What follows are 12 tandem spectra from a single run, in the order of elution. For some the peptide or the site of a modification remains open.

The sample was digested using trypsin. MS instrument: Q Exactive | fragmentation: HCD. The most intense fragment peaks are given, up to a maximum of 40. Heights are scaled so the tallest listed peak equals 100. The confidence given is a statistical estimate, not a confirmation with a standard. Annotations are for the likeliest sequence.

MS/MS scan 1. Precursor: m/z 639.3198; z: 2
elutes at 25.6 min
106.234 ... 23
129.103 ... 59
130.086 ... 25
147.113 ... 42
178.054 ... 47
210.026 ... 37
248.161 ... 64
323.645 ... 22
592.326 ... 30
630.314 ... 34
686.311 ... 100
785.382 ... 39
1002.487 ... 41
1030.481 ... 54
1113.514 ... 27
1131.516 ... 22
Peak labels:
mz,ion
129.103,y1-H2O
130.086,y1-NH3
147.113,y1
248.161,y2
592.326,y6
630.314,precursor-H2O(2+)
686.311,b6
785.382,b7
1002.487,a10
1030.481,b10
1113.514,b11-H2O
1131.516,b11
Best match: REVEGDVSSATK
Reliability: very likely
Theoretical neutral mass: 1276.6259 Da | Mass error: -0.7 ppm | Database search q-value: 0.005

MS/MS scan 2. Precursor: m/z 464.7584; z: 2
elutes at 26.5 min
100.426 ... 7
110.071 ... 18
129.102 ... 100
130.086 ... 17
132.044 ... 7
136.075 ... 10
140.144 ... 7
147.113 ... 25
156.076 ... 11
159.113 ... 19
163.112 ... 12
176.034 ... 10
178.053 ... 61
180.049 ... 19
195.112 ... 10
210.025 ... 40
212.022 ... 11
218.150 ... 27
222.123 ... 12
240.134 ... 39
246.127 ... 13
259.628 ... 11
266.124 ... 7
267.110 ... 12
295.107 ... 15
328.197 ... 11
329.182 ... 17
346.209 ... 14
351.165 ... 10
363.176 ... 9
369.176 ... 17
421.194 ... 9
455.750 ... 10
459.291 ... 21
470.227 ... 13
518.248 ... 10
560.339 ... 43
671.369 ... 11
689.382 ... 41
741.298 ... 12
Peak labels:
mz,ion
129.102,y1-H2O
130.086,y1-NH3
147.113,y1
218.150,y2
222.123,b2-H2O
240.134,b2
328.197,y3-H2O
329.182,y3-NH3
346.209,y3
351.165,b3-H2O
369.176,b3
455.750,precursor-H2O(2+)
459.291,y4
470.227,b4
560.339,y5
671.369,y6-H2O
689.382,y6
Best match: (pyro)-QKETIQAK
Reliability: near certain
Theoretical neutral mass: 927.5025 Da | Mass error: -0.3 ppm | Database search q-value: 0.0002

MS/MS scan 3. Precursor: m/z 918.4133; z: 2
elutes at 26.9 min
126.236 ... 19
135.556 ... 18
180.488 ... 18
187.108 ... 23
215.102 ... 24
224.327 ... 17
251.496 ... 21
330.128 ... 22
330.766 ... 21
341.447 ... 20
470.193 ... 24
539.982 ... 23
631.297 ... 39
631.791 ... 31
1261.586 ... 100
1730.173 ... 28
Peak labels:
mz,ion
187.108,a2
215.102,b2
330.128,b3
631.297,y11(2+)
1261.586,y11
Best match: DVDSGTPENEKDATTEK
Reliability: toss-up

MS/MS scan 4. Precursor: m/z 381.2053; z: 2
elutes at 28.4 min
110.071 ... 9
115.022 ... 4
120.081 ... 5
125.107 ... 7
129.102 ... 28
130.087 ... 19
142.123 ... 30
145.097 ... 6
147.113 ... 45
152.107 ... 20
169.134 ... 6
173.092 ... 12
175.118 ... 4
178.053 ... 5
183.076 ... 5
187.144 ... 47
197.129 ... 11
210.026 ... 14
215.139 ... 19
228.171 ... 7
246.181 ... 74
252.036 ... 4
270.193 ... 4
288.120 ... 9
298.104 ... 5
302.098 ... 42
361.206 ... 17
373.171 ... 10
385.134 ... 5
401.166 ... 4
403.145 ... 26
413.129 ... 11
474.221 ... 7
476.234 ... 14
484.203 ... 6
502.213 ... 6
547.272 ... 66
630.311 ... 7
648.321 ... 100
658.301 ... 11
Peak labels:
mz,ion
129.102,y1-H2O
130.087,y1-NH3
145.097,internal TA-CO
147.113,y1
173.092,internal TA
187.144,a2
197.129,b2-H2O
215.139,b2
228.171,y2-H2O
246.181,y2
288.120,internal TAD
302.098,internal ADD
361.206,y3
401.166,internal ADDV
403.145,internal TADD
476.234,y4
547.272,y5
630.311,y6-H2O
648.321,y6
Best match: LTADDVK
Reliability: near certain
Theoretical neutral mass: 760.3967 Da | Mass error: -0.8 ppm | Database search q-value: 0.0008

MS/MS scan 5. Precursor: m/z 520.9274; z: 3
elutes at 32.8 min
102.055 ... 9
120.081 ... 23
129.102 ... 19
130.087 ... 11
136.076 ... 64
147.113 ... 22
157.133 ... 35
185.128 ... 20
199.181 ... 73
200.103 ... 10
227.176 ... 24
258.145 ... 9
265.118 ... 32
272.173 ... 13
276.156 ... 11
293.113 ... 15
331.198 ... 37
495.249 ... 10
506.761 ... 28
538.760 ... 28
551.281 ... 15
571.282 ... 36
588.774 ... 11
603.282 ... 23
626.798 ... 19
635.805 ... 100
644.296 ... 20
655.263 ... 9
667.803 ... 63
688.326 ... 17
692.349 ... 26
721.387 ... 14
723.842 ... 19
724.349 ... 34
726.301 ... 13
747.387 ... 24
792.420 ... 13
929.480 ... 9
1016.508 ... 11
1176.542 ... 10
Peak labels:
mz,ion
102.055,immonium E
199.181,a2
227.176,b2
272.173,y2
495.249,y8(2+)
506.761,y9-CH4SO(2+)
538.760,y9(2+)
571.282,y10-CH4SO(2+)
603.282,y10(2+)
635.805,y11-CH4SO(2+)
667.803,y11(2+)
692.349,y12-CH4SO(2+)
724.349,y12(2+)
Best match: LLEESGVEM(ox)ERPR
Reliability: near certain
Theoretical neutral mass: 1559.7614 Da | Mass error: -0.6 ppm | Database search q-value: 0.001
Apparently also in the isolation window: IAAQC(cam)SHAAVGAFEK, charge 3, m/z 520.59; its peaks: y1 147.113, b2 185.128, y2 276.156, y5 551.281, y7 721.387, y8 792.420, y9 929.480, y11 1176.542

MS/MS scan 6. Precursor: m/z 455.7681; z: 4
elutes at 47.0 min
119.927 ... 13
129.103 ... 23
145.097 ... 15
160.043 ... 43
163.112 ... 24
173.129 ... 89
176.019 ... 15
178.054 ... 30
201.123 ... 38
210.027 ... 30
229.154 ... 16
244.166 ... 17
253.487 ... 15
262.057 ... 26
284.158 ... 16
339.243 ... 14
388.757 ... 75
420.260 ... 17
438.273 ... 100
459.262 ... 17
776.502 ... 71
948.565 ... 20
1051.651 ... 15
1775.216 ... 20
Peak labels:
mz,ion
129.103,y1-H2O
173.129,a2
201.123,b2
244.166,y2
339.243,internal PLK
388.757,y7(2+)
420.260,y4-H2O
438.273,y4
776.502,y7
Best match: LSSDGVLSITAPLKPPPK
Reliability: toss-up

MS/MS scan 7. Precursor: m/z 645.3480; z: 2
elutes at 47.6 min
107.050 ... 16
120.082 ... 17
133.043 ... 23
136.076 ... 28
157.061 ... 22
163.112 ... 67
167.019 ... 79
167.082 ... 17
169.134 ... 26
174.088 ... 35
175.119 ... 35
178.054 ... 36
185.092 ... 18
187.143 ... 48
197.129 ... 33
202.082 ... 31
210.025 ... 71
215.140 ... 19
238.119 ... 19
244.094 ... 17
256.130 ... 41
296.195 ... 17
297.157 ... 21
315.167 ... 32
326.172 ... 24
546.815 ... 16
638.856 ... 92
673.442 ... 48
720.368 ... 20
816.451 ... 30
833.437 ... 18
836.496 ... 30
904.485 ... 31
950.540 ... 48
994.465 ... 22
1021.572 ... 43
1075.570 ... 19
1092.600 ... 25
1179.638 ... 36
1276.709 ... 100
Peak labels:
mz,ion
133.043,immonium C(cam)
175.119,y1
187.143,a2
197.129,b2-H2O
215.140,b2
816.451,y7
1075.570,y9
Best match: TLC(cam)VALDTLQR
Reliability: very likely
Theoretical neutral mass: 1288.6809 Da | Mass error: +0.4 ppm | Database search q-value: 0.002

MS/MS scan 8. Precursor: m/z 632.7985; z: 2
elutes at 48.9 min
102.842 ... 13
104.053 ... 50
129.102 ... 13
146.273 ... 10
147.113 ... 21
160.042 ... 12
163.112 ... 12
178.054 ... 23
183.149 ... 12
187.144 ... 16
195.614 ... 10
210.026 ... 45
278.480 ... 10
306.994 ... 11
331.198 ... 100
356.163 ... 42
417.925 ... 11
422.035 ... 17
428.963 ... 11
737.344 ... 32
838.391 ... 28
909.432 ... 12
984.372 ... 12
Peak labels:
mz,ion
104.053,immonium M
129.102,y1-H2O
147.113,y1
331.198,y3
356.163,b3
737.344,y7
838.391,y8
909.432,y9
Best match: (pyro)-QLMATGDAYPSK
Reliability: very likely
Theoretical neutral mass: 1263.5805 Da | Mass error: +1.5 ppm | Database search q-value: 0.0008

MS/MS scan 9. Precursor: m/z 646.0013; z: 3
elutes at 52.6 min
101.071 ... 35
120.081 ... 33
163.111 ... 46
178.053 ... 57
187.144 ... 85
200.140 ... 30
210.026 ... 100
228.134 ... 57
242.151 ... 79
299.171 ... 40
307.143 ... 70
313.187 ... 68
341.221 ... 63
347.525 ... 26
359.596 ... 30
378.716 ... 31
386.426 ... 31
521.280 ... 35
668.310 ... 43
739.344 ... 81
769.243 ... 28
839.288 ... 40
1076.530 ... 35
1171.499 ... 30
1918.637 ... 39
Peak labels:
mz,ion
101.071,a2
242.151,b3
299.171,internal AIN
307.143,y2
313.187,b4
341.221,internal INL
521.280,y4
668.310,y5
739.344,y6
Best match: AGIAINLIDSTQAM(ox)TIC(cam)K
Reliability: very likely
Theoretical neutral mass: 1934.9805 Da | Mass error: +0.8 ppm | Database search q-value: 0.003

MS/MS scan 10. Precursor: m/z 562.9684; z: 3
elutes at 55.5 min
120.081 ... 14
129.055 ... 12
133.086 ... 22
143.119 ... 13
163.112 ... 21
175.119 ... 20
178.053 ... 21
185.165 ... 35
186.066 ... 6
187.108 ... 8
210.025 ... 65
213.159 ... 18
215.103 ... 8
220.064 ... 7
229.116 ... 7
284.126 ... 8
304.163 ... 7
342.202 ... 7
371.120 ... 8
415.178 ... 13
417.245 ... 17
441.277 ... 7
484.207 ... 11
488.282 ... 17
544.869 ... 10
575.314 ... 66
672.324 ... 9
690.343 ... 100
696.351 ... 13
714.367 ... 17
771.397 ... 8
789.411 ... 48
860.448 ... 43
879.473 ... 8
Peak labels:
mz,ion
175.119,y1
185.165,a2
187.108,internal VD-CO
213.159,b2
215.103,internal VD
229.116,internal LD
304.163,y2
342.202,internal LLD
417.245,y3
488.282,y4
575.314,y5
690.343,y6
696.351,b7-H2O
714.367,b7
771.397,y7-H2O
789.411,y7
860.448,y8
Best match: VLLDADSLAVDSALER
Reliability: near certain
Theoretical neutral mass: 1685.8836 Da | Mass error: -0.1 ppm | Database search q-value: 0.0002

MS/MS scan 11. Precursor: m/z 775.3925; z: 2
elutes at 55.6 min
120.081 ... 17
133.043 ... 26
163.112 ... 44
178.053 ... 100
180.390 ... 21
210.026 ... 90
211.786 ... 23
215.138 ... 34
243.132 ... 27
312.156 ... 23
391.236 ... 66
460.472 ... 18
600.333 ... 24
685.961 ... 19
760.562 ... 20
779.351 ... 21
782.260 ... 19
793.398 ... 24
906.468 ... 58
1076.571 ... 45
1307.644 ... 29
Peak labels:
mz,ion
120.081,immonium F
133.043,immonium C(cam)
215.138,a2
243.132,b2
391.236,y3
793.398,y6
906.468,y7
1076.571,y9
1307.644,y11
Best match: IEC(cam)AGIIC(cam)LEPFK
Reliability: very likely
Theoretical neutral mass: 1548.7680 Da | Mass error: +1.6 ppm | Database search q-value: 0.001

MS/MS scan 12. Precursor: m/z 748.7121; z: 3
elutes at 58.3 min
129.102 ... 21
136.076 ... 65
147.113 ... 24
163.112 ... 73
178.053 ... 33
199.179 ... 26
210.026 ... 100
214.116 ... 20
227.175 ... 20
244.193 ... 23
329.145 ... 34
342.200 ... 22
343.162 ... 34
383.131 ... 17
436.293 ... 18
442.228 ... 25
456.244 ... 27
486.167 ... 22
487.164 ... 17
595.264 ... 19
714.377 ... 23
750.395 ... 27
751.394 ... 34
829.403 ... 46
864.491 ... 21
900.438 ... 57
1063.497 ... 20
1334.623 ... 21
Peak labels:
mz,ion
129.102,y1-H2O
136.076,immonium Y
147.113,y1
214.116,b2
329.145,b3
342.200,internal DLI
343.162,internal NDL
442.228,b4
456.244,internal NDLI
714.377,y5
829.403,y6
900.438,y7
1063.497,y8
Best match: VNDLILLGNGGDYADYQYLK
Reliability: very likely
Theoretical neutral mass: 2243.1110 Da | Mass error: +1.5 ppm | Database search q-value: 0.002